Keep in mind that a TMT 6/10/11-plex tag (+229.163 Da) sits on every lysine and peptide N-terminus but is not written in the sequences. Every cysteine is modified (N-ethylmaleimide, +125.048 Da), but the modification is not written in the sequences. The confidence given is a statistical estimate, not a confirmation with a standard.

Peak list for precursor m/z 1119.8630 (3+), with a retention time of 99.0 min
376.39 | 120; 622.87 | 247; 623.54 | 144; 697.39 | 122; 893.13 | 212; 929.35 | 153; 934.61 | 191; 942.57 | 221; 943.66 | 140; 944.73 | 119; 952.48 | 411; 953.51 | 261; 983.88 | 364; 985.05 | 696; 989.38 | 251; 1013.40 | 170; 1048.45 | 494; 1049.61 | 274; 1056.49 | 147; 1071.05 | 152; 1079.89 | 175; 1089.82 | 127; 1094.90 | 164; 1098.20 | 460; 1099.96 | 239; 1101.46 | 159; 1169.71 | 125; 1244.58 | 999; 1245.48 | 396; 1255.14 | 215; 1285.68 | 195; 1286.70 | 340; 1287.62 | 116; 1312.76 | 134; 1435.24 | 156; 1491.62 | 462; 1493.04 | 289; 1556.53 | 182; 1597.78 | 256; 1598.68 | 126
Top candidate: MTEQPMM[Oxidation]CAYCVTEPSAGSDVAAIK
Match probability: 0.25
Also possible: MTEQPM[Oxidation]MCAYCVTEPSAGSDVAAIK (prob. 0.25); M[Oxidation]TEQPMMCAYCVTEPSAGSDVAAIK (prob. 0.10); other (prob. 0.40)
Positional isomers that this scan does not fully resolve.
Ion assignments for the first candidate: 376.39 [y1], 622.87 [y11^2+], 697.39 [b9^2+], 929.35 [b6-18], 942.57 [b12^2+], 983.88 [b13-18^2+], 989.38 [y8], 1048.45 [b14-18^2+], 1244.58 [y11], 1245.48 [y11 isotope], 1435.24 [b23^2+], 1491.62 [b24^2+], 1556.53 [b10]

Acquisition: The biological source of the sample is Mus musculus. The protein sample was treated with trypsin for digestion. Instrument used: LTQ Orbitrap Velos. Fragmentation used: CID. Fragments were measured at unit resolution, so match them within 0.5 m/z.